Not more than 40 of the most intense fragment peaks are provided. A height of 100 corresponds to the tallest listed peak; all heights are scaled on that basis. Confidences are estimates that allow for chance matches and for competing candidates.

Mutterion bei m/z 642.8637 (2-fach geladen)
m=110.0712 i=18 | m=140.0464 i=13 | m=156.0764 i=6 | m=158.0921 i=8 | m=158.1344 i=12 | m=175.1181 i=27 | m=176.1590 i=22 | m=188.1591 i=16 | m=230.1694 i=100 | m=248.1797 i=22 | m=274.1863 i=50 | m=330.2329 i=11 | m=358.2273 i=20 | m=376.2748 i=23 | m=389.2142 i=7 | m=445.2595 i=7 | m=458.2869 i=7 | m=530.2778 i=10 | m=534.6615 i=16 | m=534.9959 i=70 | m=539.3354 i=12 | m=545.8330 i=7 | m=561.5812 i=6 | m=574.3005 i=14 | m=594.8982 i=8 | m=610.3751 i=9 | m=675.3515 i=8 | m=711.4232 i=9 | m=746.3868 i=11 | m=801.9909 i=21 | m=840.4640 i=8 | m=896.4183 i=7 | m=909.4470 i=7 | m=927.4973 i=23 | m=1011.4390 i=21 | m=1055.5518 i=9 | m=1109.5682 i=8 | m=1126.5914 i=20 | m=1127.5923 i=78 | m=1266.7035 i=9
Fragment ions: y1 = 376.2748 | y2 = 539.3354 | y3 = 610.3751 | y4 = 711.4232 | y5 = 840.4640 | y6 = 927.4973 | b1 = 358.2273 | b2 = 445.2595 | b3 = 574.3005 | b4 = 675.3515 | b5 = 746.3868 | b6 = 909.4470 | a1 = 330.2329 | cleaved tag = 230.1694
Plausible peptides:
* [TMT6plex]-QSETAYK[TMT6plex] [0.99]
Modified residues: a TMT 6/10/11-plex tag on the N-terminus and a TMT 6/10/11-plex tag on K7
Formula: C51[13C]8H95N11[15N]2O18
Calculated mass: 1283.7127 Da
Precursor mass error: +0.1 ppm
Matched intensity: 34%
Bonds covered: 6 of 6
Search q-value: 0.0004
Taxon: Nematostella vectensis
Measured neutral mass: 1283.713 Da
Order not shown by the fragments: none

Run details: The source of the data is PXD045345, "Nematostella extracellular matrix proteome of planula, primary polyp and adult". The sample derives from Nematostella vectensis. Conditions of this sample: material: decellularized mesoglea (extracellular matrix). The digestion used trypsin. Data were collected on Q Exactive.